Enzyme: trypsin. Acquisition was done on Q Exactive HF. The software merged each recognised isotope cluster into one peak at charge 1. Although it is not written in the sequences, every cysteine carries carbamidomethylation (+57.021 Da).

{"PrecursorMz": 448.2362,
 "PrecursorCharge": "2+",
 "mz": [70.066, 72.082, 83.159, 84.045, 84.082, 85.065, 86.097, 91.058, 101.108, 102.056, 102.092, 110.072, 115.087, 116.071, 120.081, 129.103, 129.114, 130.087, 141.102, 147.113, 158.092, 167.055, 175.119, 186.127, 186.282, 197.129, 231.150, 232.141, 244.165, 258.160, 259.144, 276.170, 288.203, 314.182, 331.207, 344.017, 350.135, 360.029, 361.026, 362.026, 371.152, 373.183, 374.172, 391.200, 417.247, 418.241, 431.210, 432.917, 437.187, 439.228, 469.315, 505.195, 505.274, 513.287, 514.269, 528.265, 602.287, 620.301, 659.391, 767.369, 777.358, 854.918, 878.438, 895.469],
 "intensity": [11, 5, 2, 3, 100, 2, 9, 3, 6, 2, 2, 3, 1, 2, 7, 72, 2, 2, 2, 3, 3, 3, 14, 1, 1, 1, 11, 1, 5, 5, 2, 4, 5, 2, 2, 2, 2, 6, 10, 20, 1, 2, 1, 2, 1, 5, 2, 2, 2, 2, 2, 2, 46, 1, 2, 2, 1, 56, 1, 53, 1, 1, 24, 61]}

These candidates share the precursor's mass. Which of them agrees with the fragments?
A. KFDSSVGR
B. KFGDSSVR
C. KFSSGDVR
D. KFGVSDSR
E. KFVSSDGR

Selected: A, KFDSSVGR. For the b and y ions, the match counts are 9 for A, 4 for B, 4 for C, 4 for D and 5 for E.

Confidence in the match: very strong, 99%
Labelled peaks: 84.082: imm K-17; 895.469: parent; 620.301: y6; 767.369: y7; 505.274: y5; 175.119: y1; 120.081: imm F; 101.108: a1; 418.241: y4; 258.160: b2-18; 72.082: imm V; 276.170: b2; 158.092: y1-17; 129.114: imm R; 259.144: b2-17; 391.200: b3; 439.228: parent-18(2+); 314.182: y3-17; 331.207: y3; 350.135: internal FDS; 373.183: b3-18; 232.141: y2; 374.172: b3-17; 602.287: y6-18